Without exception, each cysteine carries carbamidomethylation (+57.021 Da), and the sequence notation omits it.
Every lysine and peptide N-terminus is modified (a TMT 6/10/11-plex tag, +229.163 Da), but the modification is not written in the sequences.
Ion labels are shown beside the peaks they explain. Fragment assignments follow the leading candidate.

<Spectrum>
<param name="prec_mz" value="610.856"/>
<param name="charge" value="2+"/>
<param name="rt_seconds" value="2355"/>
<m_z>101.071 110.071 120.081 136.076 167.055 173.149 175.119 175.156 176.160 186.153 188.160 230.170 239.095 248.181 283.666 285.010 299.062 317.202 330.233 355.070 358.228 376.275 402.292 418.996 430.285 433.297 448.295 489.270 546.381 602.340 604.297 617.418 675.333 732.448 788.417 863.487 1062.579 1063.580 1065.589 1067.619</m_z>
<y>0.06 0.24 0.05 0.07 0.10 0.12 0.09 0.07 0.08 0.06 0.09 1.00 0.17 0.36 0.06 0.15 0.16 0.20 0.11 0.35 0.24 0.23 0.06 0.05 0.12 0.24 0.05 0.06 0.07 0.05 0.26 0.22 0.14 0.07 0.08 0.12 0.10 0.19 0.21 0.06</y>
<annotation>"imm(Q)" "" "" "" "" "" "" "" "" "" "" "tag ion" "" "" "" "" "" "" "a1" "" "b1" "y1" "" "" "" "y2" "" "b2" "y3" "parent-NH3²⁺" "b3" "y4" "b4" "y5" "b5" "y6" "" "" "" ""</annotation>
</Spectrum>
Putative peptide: QMDAIGK - 0.99
Molecular formula: C47[13C]8H95N11[15N]2O15S | Intensity explained: 47% | Bonds covered: 6 of 6 | Organism: Oreochromis niloticus | Neutral mass: 1219.697 Da

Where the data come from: The sample is from Oreochromis niloticus niloticus. enzyme=trypsin. The peptide ions were fragmented by HCD; the mass spectrometer was Q Exactive.